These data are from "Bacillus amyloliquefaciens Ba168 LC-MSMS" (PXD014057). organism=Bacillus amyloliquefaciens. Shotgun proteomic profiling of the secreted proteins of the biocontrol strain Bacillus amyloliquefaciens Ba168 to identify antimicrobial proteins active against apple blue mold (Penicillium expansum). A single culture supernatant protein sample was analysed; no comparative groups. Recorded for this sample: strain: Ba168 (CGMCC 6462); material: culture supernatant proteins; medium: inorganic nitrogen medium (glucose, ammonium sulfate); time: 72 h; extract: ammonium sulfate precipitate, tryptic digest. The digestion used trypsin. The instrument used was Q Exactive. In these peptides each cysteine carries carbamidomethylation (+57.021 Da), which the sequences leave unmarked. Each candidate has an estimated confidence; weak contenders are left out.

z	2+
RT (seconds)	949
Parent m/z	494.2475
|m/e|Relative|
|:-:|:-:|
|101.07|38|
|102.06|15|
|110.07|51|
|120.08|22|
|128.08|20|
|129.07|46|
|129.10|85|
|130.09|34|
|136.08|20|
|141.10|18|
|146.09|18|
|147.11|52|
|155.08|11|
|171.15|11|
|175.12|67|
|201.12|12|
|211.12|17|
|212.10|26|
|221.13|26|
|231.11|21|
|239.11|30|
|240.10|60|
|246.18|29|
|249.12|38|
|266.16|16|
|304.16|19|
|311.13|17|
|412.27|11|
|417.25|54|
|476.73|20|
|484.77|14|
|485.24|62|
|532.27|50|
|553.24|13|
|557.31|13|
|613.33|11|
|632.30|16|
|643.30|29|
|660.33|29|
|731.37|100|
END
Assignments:
a1: 101.07
immonium E: 102.06
y1: 175.12
b2-H2O: 239.11
b2-NH3: 240.10
y2: 304.16
b3-NH3: 311.13
y3: 417.25
prec-H2O++: 485.24
y4: 532.27
b5-H2O: 553.24
y5-NH3: 643.30
y5: 660.33
y6: 731.37
Peptide matches:
1. QQAQDLER: 0.99
Modifications: none; Molecular formula: C39H66N14O16; Calculated monoisotopic mass: 986.4781 Da; Backbone bonds with an ion: 6 of 7; From protein: Rqc2 homolog RqcH (rqcH, A0AAP3YF41); Taxon: Bacillus amyloliquefaciens; Measured neutral mass: 986.480 Da; Order not fixed by the main ion series: none